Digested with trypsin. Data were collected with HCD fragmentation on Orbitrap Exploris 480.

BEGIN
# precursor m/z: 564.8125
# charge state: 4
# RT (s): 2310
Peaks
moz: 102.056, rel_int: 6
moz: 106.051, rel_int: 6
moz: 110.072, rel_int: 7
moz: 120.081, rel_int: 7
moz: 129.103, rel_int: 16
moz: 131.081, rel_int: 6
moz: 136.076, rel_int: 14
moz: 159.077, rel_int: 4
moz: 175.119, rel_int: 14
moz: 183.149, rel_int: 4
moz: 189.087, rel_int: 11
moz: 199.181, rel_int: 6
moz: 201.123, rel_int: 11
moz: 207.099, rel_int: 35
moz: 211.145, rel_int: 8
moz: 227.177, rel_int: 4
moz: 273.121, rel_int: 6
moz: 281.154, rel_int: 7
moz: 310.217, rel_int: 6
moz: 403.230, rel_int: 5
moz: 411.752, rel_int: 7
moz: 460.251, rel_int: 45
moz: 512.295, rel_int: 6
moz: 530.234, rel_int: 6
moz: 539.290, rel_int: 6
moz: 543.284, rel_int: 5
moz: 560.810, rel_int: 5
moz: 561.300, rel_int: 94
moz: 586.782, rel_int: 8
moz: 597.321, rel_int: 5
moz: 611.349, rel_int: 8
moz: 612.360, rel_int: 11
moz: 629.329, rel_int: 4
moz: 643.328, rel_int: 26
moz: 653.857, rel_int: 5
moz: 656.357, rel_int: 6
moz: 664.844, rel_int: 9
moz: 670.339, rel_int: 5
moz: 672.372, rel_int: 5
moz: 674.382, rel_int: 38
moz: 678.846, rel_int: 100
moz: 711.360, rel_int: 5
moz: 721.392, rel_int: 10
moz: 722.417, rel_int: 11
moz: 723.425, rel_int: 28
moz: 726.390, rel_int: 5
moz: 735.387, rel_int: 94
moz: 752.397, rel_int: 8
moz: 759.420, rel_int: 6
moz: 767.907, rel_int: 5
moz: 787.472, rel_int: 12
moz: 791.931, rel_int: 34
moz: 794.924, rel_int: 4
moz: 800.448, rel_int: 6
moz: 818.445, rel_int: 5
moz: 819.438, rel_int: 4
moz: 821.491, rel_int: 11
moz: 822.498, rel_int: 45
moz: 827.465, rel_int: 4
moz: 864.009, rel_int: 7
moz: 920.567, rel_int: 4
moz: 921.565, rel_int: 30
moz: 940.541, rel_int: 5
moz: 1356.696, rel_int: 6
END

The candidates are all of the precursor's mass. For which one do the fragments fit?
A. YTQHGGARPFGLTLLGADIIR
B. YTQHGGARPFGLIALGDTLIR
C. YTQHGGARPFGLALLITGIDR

Which one? C, YTQHGGARPFGLALLITGIDR. Matched b and y fragment ions: 5 for A, 9 for B and 16 for C.

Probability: 0.99
Assigned peaks: 678.846 = b(13)²⁺, 735.387 = b(14)²⁺, 561.300 = y(5), 460.251 = y(4), 674.382 = y(6), 791.931 = b(15)²⁺, 643.328 = b(12)²⁺, 175.119 = y(1), 136.076 = imm. Y, 787.472 = y(7), 586.782 = b(11)²⁺, 281.154 = y(5)²⁺, 864.009 = y(17)²⁺, 110.072 = imm. H, 120.081 = imm. F, 1356.696 = b(13), 656.357 = b(19)³⁺, 273.121 = y(2)-NH3, 131.081 = int(TG-CO), 530.234 = b(4), 199.181 = int(LL-CO), 726.390 = b(14)-H2O²⁺, 403.230 = y(3), 670.339 = b(13)-NH3²⁺, 543.284 = y(5)-H2O, 159.077 = int(TG), 227.177 = int(LL)